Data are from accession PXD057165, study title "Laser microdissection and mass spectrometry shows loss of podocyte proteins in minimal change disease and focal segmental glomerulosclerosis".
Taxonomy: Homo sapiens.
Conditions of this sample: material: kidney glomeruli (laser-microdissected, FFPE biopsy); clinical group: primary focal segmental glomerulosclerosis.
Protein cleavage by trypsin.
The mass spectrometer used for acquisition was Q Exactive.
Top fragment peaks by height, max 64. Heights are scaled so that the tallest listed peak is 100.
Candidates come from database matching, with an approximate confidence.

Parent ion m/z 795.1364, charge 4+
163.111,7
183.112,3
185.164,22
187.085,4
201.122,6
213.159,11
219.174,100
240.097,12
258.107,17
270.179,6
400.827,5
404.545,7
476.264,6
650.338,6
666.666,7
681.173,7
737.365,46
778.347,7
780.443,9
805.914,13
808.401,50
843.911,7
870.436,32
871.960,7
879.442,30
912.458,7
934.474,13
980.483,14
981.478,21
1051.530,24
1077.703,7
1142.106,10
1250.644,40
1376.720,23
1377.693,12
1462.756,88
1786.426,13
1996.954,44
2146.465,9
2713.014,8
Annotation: -
What it could be: no peptide assigned